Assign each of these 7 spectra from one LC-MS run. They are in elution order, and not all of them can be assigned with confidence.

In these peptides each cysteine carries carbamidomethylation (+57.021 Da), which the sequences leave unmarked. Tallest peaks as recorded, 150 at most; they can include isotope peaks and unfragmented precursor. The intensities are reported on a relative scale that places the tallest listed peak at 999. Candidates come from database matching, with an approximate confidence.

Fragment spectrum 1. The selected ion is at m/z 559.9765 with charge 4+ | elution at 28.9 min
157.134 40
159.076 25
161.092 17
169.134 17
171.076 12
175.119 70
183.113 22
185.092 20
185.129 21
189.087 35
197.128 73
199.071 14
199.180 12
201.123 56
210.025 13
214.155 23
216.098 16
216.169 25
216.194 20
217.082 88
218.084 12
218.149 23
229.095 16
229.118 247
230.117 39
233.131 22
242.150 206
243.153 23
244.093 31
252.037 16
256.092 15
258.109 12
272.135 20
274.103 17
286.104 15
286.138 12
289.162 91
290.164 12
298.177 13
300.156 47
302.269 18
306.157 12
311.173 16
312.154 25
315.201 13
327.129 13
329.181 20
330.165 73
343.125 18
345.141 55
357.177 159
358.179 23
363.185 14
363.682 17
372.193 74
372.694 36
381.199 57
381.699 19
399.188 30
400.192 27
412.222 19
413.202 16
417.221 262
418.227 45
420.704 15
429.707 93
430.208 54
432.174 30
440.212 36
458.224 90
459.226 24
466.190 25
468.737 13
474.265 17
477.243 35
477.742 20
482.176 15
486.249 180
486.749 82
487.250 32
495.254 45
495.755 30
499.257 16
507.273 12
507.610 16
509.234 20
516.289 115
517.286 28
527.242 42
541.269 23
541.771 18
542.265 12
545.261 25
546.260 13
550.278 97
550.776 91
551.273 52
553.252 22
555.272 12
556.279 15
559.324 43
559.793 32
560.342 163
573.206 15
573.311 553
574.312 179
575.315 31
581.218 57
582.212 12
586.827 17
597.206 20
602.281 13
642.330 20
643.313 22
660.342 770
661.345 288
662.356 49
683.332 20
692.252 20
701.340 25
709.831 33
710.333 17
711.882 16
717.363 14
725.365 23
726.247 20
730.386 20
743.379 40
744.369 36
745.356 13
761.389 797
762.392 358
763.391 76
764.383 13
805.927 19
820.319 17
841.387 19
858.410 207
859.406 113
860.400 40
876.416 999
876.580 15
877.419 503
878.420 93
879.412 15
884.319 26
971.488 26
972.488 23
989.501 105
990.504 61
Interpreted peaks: none made
Peptide call: no reliable match
Several fragments fit a peptide of similar m/z: GALDTSGVQNR, charge 2, m/z 559.28; its peaks: y1 175.119, b3 242.150, y2 289.162, b4 357.177, y3 417.221, b5 458.224, y4 516.289, b6 545.261, y5 573.311, b7 602.281, y6 660.342, y7 761.389, y8 876.416, y9 989.501

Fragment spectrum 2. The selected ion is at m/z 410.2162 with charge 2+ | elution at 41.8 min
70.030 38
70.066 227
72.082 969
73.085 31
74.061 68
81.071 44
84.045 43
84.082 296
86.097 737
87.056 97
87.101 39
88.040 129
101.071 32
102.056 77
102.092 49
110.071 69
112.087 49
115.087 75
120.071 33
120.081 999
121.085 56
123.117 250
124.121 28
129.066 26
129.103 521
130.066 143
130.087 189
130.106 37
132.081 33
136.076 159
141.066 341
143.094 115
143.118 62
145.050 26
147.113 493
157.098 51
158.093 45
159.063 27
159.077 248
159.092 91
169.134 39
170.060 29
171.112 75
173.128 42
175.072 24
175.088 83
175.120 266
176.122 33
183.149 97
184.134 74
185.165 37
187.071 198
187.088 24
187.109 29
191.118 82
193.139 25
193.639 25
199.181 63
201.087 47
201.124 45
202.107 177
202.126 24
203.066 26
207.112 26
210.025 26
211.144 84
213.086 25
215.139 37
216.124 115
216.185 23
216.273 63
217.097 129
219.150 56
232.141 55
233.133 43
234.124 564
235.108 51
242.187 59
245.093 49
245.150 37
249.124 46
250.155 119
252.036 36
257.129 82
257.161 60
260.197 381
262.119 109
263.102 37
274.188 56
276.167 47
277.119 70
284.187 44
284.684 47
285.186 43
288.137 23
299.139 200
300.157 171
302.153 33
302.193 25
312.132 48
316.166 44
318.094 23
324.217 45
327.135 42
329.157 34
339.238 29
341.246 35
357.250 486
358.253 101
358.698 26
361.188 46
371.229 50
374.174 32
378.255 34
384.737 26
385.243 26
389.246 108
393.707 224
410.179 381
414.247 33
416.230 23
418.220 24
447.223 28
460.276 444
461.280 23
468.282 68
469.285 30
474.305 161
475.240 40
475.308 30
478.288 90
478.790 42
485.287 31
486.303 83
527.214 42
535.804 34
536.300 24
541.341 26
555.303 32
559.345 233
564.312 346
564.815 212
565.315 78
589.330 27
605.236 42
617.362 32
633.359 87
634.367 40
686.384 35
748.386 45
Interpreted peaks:
147.113	y1 +K
260.197	y2 +L
357.250	y3 +P
633.359	y5 +FE
748.386	y6 +D
187.071	b2 +AD
129.103	y1-H2O
130.087	y1-NH3
242.187	y2-H2O
339.238	y3-H2O
468.282	y4-H2O
159.077	a2
374.174	FEP internal
70.066	Imm-P
84.045	Imm-E-H2O
84.082	Imm-K-NH3
86.097	Imm-L/I
88.040	Imm-D
102.056	Imm-E
120.081	Imm-F
87.101	Imm-L/I iso1
121.085	Imm-F iso1
130.106	y1-H2O iso1
358.253	y3 iso1
469.285	y4-H2O iso1
634.367	y5 iso1
Peptide call: ADFEPLK [0.60]; or none of these [0.40]

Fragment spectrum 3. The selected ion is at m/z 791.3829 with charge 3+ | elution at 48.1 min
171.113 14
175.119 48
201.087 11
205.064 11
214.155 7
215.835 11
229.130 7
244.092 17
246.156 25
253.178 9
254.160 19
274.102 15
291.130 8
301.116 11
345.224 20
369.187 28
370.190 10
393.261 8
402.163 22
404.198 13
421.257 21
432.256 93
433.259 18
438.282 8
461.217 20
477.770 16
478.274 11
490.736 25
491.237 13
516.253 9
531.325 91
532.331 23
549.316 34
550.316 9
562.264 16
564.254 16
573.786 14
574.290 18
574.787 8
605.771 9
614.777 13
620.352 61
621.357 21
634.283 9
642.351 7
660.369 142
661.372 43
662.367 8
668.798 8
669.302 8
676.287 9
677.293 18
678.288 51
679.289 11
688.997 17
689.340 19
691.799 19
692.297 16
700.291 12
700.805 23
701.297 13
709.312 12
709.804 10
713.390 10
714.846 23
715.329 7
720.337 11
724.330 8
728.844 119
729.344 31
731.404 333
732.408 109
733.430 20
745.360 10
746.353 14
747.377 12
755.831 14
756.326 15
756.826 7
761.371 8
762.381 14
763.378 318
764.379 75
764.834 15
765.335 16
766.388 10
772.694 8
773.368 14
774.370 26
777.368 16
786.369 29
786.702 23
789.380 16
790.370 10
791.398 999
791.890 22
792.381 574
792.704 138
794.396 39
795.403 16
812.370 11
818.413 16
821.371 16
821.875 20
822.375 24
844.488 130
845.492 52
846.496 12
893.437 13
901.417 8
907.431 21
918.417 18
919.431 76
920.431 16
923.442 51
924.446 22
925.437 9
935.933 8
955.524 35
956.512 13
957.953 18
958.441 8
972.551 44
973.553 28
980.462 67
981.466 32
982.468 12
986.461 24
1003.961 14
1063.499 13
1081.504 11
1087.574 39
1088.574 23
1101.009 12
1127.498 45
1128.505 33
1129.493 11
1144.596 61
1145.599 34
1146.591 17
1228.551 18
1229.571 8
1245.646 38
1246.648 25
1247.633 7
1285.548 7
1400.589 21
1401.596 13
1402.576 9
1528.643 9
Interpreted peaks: none made
Peptide call: unidentified

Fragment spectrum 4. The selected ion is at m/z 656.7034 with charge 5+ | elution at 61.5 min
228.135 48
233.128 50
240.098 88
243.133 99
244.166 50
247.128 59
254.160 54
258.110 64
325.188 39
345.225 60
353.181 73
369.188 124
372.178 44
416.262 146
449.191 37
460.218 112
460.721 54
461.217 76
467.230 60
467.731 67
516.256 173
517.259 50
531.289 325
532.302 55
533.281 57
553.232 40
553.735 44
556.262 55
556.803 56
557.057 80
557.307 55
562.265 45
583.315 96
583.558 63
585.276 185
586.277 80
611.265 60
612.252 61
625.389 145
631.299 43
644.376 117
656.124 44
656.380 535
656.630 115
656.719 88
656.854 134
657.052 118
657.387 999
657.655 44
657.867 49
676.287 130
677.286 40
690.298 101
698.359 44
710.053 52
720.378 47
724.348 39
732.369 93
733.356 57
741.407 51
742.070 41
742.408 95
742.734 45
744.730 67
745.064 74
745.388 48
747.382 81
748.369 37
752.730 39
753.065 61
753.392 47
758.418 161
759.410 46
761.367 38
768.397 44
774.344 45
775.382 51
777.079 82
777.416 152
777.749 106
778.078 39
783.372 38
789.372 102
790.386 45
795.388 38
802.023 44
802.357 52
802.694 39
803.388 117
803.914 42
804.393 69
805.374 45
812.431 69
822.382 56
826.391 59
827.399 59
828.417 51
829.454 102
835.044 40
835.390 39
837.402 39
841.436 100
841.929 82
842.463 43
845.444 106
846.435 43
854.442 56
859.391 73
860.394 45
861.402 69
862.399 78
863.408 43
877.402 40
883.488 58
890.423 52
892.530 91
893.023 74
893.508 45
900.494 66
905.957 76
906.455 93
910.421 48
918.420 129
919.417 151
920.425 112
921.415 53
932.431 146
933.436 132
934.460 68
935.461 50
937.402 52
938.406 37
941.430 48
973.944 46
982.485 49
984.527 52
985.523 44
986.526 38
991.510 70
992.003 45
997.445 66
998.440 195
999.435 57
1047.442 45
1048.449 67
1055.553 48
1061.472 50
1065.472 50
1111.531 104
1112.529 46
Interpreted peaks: none made
Peptide call: unassigned

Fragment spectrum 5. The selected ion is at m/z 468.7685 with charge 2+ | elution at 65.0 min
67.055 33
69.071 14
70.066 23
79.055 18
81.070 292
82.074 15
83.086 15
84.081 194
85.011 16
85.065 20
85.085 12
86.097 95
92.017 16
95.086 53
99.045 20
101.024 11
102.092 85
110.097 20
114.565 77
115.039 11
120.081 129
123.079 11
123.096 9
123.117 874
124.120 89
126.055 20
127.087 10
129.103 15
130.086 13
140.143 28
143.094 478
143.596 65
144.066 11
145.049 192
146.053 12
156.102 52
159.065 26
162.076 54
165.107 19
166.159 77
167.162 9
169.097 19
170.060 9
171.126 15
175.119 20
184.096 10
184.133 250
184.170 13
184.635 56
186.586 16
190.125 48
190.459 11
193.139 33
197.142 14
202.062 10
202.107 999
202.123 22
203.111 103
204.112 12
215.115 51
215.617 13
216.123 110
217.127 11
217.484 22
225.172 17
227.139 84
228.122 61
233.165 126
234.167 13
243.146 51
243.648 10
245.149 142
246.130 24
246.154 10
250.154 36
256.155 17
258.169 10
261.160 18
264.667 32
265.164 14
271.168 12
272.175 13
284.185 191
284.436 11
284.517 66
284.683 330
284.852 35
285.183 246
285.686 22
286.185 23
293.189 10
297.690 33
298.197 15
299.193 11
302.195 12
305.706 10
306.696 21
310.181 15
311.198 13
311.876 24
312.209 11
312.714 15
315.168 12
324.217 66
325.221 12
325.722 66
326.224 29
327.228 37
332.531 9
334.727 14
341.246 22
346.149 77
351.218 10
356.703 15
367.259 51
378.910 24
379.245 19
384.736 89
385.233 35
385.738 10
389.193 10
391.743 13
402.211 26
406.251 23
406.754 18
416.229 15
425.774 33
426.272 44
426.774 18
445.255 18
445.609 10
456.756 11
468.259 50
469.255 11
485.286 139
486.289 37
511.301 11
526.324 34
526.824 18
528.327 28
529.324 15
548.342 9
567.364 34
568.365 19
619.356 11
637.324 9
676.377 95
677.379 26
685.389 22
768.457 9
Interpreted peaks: none made
Peptide call: no confident match

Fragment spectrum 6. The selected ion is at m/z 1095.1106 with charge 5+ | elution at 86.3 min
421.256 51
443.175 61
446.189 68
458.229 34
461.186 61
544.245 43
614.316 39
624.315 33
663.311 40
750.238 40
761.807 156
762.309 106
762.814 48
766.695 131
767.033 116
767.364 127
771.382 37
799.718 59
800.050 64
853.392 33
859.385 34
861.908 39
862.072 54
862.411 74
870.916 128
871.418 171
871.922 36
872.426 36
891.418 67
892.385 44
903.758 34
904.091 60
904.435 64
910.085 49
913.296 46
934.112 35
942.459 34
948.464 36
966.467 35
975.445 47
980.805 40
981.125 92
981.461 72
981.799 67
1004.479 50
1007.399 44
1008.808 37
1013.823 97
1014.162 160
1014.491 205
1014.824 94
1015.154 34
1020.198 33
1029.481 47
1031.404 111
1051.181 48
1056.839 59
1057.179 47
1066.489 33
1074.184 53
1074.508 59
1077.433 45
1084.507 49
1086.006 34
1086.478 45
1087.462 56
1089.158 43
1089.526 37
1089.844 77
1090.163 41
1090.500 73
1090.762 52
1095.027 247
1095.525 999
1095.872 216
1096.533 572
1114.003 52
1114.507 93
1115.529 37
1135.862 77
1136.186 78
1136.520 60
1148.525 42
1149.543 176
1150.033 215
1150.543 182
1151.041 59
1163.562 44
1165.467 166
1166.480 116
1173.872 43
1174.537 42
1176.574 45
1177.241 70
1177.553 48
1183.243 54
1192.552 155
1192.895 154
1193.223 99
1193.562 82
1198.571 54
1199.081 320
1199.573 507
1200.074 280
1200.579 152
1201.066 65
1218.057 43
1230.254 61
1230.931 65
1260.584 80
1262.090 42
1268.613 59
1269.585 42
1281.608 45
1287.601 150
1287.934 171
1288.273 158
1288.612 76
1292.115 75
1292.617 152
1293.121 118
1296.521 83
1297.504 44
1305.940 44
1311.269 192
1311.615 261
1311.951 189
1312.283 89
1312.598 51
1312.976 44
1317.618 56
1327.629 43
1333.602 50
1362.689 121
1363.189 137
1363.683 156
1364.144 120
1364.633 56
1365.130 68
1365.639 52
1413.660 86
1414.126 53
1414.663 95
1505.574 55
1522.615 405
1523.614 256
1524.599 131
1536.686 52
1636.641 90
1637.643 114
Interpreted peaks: none made
Peptide call: none found

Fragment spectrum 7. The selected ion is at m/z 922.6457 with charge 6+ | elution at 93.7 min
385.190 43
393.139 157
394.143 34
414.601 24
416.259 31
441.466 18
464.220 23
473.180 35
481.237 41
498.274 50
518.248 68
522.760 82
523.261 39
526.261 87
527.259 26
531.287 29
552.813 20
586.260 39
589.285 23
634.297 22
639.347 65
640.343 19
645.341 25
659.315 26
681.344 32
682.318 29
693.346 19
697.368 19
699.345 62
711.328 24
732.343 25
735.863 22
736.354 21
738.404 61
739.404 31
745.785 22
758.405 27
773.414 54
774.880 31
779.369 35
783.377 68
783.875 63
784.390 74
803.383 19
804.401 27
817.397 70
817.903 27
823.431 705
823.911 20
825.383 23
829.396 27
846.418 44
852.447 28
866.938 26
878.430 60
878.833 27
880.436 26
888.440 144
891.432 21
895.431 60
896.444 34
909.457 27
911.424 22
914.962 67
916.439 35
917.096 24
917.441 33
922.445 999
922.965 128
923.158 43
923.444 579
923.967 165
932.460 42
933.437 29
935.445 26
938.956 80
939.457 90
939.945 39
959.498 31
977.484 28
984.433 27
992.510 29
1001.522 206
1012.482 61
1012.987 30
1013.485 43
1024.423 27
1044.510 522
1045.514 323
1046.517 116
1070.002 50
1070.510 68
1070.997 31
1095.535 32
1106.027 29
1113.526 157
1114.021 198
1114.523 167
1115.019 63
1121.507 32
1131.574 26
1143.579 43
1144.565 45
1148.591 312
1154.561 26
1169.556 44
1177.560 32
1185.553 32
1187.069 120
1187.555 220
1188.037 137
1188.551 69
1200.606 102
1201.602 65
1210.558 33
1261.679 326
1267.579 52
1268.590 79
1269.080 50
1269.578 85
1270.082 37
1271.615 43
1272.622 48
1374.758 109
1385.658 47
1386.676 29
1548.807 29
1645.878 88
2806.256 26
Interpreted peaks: none made
Peptide call: no peptide assigned
Several fragments fit a peptide of similar m/z: SPQNVLVNNEDGLNAGVPYSFFLDR, charge 3, m/z 922.45; its peaks: b5 526.261, b6 639.347, y5 697.368, y8 1044.510, y9 1143.579, y10 1200.606

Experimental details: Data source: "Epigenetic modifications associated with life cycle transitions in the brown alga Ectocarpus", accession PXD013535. Sample from Ectocarpus siliculosus. Sample details: strain: Ec32; material: histones from isolated nuclei; extract: acid-extracted histones, SDS-PAGE gel band, protease digest. The proteins were cleaved with trypsin. MS2 spectra: HCD, acquired on Q Exactive HF-X.